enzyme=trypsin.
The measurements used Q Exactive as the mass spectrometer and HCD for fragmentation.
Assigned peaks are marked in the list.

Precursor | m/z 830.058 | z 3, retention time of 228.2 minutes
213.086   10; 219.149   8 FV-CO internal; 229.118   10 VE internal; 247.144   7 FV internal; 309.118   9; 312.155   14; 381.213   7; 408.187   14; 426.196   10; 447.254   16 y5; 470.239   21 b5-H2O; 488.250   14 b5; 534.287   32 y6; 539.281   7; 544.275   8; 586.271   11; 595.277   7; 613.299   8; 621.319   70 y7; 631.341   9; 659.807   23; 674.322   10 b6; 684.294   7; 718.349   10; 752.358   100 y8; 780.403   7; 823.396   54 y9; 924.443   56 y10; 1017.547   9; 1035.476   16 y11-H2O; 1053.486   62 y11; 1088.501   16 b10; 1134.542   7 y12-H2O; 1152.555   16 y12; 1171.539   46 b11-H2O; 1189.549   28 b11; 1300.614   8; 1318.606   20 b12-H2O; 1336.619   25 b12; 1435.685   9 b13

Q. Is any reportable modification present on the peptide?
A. No, none to report.

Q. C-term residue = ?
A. Lysine, written K.

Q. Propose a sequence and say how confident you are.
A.
1. FGPSVWDEGLTFVETAMSSGGSVK: 99%

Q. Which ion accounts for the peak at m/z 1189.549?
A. Ion: b11. m/z: 1189.549. Corresponds to the first 11 residues (FGPSVWDEGLT), charge 1+.

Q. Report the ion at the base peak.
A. m/z 752.358 is y8: the last 8 residues (MSSGGSVK), charge 1+.

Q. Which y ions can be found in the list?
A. y5, y6, y7, y8, y9, y10, y11 and y12.